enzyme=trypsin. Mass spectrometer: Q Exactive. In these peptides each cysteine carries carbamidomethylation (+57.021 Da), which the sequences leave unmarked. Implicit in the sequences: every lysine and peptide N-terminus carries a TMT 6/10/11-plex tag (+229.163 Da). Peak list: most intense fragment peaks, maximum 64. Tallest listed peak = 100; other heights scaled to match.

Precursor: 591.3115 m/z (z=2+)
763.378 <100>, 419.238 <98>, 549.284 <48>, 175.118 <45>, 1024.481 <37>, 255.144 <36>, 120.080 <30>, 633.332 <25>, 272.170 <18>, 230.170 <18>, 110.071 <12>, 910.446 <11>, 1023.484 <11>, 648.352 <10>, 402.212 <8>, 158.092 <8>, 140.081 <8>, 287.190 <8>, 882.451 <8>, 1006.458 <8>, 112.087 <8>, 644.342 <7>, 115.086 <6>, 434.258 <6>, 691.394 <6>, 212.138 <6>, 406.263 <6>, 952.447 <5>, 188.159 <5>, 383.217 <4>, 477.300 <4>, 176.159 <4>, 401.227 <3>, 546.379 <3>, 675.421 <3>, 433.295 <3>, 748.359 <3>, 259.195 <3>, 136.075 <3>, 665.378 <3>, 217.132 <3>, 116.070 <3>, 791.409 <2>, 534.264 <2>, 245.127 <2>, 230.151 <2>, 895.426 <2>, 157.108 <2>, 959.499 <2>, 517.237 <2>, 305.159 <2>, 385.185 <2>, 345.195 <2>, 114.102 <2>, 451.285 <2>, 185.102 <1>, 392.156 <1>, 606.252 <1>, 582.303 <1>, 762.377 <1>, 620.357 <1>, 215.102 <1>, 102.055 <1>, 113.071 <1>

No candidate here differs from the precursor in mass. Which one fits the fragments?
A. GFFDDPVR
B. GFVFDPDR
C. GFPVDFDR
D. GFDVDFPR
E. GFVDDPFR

Final answer: D, GFDVDFPR. Compare the matched b and y ions: 5 for A, 5 for B, 5 for C, 13 for D and 9 for E.

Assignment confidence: confident, 99%
Peak annotations:
ion	m/z
y1 +R	175.118
y2 +P	272.170
y3 +F	419.238
y4 +D	534.264
y5 +V	633.332
y6 +D	748.359
y7 +F	895.426
b1 +G	287.190
b2 +F	434.258
b3 +D	549.284
b4 +V	648.352
b5 +D	763.378
b6 +F	910.446
y1-H2O	157.108
y1-NH3	158.092
y2-NH3	255.144
y3-H2O	401.227
y3-NH3	402.212
y4-NH3	517.237
a1	259.195
a2	406.263
a4	620.357
a6	882.451
prec-H2O^2+	582.303
int DV	215.102
int FP-CO	217.132
int FP	245.127
R-NH3 immonium	112.087
F immonium	120.080
whole tag	230.170